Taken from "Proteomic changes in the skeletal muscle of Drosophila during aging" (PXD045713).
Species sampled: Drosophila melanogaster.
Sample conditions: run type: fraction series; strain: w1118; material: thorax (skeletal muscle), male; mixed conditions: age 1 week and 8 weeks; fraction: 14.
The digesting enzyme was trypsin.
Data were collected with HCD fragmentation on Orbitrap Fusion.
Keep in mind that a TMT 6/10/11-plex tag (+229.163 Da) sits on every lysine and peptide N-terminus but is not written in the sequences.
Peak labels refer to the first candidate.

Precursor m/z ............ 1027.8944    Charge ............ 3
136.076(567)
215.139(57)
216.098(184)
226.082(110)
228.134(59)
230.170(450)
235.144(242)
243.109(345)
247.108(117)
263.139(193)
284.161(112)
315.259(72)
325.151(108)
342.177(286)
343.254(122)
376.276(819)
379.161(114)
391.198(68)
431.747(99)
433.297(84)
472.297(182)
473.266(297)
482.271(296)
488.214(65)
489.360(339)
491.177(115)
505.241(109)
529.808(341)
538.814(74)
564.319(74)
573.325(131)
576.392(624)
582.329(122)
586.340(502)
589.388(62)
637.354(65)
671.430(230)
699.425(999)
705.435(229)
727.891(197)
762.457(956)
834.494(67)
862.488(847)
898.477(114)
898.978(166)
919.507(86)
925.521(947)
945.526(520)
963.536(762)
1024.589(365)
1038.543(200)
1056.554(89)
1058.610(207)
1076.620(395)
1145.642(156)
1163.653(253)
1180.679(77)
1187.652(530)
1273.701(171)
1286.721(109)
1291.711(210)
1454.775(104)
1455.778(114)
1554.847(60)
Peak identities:
b4	699.425
y5	762.457
y6	925.521
b5	862.488
y1	376.276
b6	963.536
y3	576.392
Imm-Y	136.076
y8	1187.652
b6-H2O	945.526
b3	586.340
tag ion	230.170
b7	1076.620
y7	1024.589
internal NQ	243.109
y2	489.360
internal VNQ	342.177
b8	1163.653
internal YV-CO	235.144
a4	671.430
y4	705.435
b9	1291.711
b7-H2O	1058.610
internal YV	263.139
internal SQ	216.098
b2	472.297
b9-H2O	1273.701
b8-H2O	1145.642
b1	343.254
b10 M+1	1455.778
internal SQY	379.161
internal QYVN	505.241
y9	1286.721
b10	1454.775
a1	315.259
internal NIY	391.198
a5	834.494
internal NI	228.134
internal TL	215.139
Suggested sequence: IENIYTLSQYVNQVYVYGESLK
Assignment confidence: 0.99
PTMs: only the fixed ones
Chemical formula: C137[13C]8H223N29[15N]2O42
Calculated monoisotopic mass: 3080.6476 Da
Mass error: +4.5 ppm
Intensity explained: 81%
Bonds covered: 19 of 21
Precursor neutral mass: 3080.661 Da
Stretches of unproven order: V11-Q13